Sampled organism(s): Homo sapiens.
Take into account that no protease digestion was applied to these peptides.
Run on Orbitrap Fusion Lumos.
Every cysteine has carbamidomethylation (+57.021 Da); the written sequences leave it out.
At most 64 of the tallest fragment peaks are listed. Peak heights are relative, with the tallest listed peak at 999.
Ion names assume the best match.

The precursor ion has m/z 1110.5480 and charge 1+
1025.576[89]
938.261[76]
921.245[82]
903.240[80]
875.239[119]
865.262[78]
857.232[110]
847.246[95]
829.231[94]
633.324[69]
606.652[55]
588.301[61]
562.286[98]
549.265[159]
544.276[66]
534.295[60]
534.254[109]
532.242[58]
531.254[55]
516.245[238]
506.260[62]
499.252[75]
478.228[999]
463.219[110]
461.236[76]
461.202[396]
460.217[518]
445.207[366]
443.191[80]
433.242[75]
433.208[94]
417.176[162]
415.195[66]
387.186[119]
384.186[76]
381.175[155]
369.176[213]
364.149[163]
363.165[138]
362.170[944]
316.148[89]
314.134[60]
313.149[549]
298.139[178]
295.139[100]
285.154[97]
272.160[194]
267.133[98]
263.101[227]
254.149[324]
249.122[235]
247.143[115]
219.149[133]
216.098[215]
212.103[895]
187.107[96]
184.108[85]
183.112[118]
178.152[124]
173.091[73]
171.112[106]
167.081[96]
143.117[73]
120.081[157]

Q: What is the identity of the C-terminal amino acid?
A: Phenylalanine (F).

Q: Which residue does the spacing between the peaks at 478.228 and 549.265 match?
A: For a gap of 71.037, the match is alanine (A), with residue mass 71.037.

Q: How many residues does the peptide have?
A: 10 residues in total.

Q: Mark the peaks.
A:
m/z 267.13: y2 +TF
m/z 381.18: y3 +N
m/z 478.23: y4 +P
m/z 549.27: y5 +A
m/z 247.14: b2 +VF
m/z 362.17: b3 +D
m/z 461.24: b4 +V
m/z 562.29: b5 +T
m/z 633.32: b6 +A
m/z 249.12: y2-H2O
m/z 363.17: y3-H2O
m/z 460.22: y4-H2O
m/z 531.25: y5-H2O
m/z 532.24: y5-NH3
m/z 544.28: b5-H2O
m/z 219.15: a2
m/z 433.24: a4
m/z 534.30: a5
m/z 254.15: VTA-H2O internal
m/z 272.16: VTA internal
m/z 295.14: PNT-H2O internal
m/z 298.14: DVT-H2O internal
m/z 313.15: PNT internal
m/z 316.15: DVT internal
m/z 384.19: TAPN internal
m/z 387.19: DVTA internal
m/z 463.22: FDVT internal
m/z 120.08: immonium F

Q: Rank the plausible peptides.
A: VFDVTAPNTF
Reliability: secure

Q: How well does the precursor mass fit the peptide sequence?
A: Expected m/z 1110.5466; deviation +1.3 ppm.

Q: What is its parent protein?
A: Ras-related protein Rab-7a (RAB7A, P51149), residues 87 to 96.